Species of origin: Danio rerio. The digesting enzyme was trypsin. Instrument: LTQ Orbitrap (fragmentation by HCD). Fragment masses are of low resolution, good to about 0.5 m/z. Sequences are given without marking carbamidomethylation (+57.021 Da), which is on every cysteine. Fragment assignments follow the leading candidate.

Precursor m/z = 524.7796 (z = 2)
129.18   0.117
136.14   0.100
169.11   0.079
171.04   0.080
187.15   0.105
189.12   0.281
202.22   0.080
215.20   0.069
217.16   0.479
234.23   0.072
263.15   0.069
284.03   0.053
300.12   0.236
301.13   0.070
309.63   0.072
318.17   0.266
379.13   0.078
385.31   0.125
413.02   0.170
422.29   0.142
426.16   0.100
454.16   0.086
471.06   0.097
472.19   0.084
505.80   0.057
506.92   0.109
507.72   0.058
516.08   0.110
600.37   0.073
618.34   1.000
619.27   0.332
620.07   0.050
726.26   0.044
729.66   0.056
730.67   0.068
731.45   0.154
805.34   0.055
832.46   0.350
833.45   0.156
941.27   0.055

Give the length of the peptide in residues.
The peptide has 10 residues.

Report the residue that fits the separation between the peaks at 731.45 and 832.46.
The residue mass of threonine (T) is 101.05, which matches the gap of 101.01.

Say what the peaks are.
234.23: y2+ +SK
422.29: y4+ +ST
618.34: y6+ +PV
309.63: y6++
731.45: y7+ +L
832.46: y8+ +T
217.16: b2+ +SE
318.17: b3+ +T
129.18: y1-H2O+
600.37: y6-H2O+
300.12: b3-H2O+
189.12: a2+
516.08: precursor-H2O++
619.27: y6+ 13C
833.45: y8+ 13C

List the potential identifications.
SETLPVSTSK [0.99]

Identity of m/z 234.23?
Peak m/z 234.23 -> y2+: the last 2 residues (SK), charge 1+.